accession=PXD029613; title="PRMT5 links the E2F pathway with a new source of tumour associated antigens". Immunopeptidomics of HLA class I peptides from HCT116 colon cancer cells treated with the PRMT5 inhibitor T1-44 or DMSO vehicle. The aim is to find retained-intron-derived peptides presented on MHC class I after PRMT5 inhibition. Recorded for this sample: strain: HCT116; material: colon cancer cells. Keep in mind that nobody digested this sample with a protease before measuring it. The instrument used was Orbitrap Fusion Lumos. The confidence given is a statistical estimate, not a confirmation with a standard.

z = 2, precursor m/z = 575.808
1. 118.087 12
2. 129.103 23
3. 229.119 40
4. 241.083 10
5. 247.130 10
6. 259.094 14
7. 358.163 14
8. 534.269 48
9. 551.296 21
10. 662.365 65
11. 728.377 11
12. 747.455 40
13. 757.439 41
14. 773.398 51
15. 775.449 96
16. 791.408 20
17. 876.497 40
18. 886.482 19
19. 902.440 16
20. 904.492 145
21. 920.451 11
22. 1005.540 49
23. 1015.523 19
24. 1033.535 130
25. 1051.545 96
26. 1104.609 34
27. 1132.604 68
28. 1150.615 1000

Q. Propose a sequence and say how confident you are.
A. RTFEKIEEV
Reliability: near certain
Competing matches: n/a

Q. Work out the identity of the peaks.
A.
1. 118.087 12 y1
2. 129.103 23 none
3. 229.119 40 y2-H2O
4. 241.083 10 none
5. 247.130 10 y2
6. 259.094 14 none
7. 358.163 14 y3-H2O
8. 534.269 48 b4
9. 551.296 21 none
10. 662.365 65 b5
11. 728.377 11 none
12. 747.455 40 a6
13. 757.439 41 b6-H2O
14. 773.398 51 none
15. 775.449 96 b6
16. 791.408 20 none
17. 876.497 40 a7
18. 886.482 19 b7-H2O
19. 902.440 16 none
20. 904.492 145 b7
21. 920.451 11 none
22. 1005.540 49 a8
23. 1015.523 19 b8-H2O
24. 1033.535 130 b8
25. 1051.545 96 none
26. 1104.609 34 none
27. 1132.604 68 none
28. 1150.615 1000 precursor